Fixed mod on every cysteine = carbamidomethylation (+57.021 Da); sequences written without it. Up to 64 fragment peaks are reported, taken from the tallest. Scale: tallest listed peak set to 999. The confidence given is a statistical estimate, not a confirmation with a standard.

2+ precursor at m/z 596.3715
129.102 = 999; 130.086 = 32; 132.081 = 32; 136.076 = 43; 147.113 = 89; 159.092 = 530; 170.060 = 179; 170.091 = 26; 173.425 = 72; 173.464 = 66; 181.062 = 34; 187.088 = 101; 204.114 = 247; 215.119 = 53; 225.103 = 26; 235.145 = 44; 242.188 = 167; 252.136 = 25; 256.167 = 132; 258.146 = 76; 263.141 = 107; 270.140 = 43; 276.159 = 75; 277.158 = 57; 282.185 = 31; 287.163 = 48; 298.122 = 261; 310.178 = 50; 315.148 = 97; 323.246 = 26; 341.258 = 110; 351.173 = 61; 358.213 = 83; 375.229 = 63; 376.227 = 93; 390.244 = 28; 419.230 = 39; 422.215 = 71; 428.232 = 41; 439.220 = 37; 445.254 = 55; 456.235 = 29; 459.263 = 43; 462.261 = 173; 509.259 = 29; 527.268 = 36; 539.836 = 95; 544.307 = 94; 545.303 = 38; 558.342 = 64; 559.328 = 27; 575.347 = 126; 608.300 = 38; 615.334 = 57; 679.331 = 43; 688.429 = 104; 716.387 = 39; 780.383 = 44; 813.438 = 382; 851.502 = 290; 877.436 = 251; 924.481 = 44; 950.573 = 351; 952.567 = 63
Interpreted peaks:
y1+ +K	147.113
y2+ +E	276.159
y3+ +V	375.229
y4+ +S	462.261
y5+ +L	575.347
y6+ +I	688.429
y7+ +Y	851.502
y8+ +V	950.573
y9++ +K	539.836
b2+ +IK	242.188
b3+ +V	341.258
y1-H2O+	129.102
y1-NH3+	130.086
y2-H2O+	258.146
b3-H2O+	323.246
internal VYI	376.227
internal YIL	390.244
Imm-Y	136.076
Suggested sequence: IKVYILSVEK [very strong]
Modifications: none; Elemental formula: C57H98N12O15; Calculated mass: 1190.7275 Da; Share of listed intensity explained: 43%; Cleavages seen: 9 of 9; Protein match: Transcription termination/antitermination protein NusA (nusA, D5RDJ3); Position in protein: 185-194; Protein's organism: Fusobacterium nucleatum; Residues the ladder does not order: none
Another precursor seems to contribute: WQPTAWAGM[Oxidation]K (2+), giving b2+ 315.148, y3+ 351.173, y4+ 422.215, y6+ 679.331, y7+ 780.383, y8+ 877.436

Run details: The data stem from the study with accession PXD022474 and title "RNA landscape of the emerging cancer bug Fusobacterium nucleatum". Sample: Fusobacterium nucleatum subsp. nucleatum ATCC 23726. Sample conditions: strain: ATCC 23726. The protease used was trypsin. Data were collected with HCD fragmentation on Orbitrap Fusion.